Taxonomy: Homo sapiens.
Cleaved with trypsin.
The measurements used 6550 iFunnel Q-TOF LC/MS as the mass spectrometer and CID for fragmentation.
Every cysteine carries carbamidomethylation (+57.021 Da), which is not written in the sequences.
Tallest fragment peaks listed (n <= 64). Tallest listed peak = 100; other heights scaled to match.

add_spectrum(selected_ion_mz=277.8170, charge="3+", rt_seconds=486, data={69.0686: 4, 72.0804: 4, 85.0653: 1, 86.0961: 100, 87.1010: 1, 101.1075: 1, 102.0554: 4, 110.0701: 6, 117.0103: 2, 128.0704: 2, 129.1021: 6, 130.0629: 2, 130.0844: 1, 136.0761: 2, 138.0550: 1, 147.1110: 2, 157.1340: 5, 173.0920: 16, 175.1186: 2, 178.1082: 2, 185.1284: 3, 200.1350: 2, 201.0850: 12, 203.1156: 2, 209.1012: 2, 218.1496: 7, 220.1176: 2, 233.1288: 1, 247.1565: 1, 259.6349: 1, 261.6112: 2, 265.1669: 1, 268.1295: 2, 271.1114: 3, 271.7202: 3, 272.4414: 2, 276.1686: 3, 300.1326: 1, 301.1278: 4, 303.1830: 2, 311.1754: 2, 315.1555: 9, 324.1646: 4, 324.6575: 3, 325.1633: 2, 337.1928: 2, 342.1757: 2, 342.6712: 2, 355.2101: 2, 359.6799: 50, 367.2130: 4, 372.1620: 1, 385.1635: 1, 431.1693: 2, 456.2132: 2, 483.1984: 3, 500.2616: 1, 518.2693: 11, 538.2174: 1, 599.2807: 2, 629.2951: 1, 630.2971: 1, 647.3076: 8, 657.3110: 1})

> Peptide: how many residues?
Residues: 7.

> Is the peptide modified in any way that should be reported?
Modifications to report: none.

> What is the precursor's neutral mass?
From (m/z − 1.00728) × 3 we get 830.429 Da.

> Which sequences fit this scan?
1) LAEYHAK (very strong)

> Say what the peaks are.
86.0961 = imm L/I | 87.1010 = imm L/I M+1 | 101.1075 = imm K | 102.0554 = imm E | 110.0701 = imm H | 129.1021 = y1-H2O | 130.0844 = y1-NH3 | 136.0761 = imm Y | 147.1110 = y1 | 157.1340 = a2 | 173.0920 = int(AE-CO) | 178.1082 = y3++ | 185.1284 = b2 | 201.0850 = int(AE) | 209.1012 = int(HA) | 218.1496 = y2 | 259.6349 = y4++ | 301.1278 = int(YH) | 315.1555 = y5-H2O++ | 324.1646 = y5++ | 355.2101 = y3 | 359.6799 = y6++ | 500.2616 = y4-H2O | 518.2693 = y4 | 629.2951 = y5-H2O | 630.2971 = y5-NH3 | 647.3076 = y5

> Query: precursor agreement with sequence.
Against the calculated m/z of 277.8168, the error is +0.6 ppm.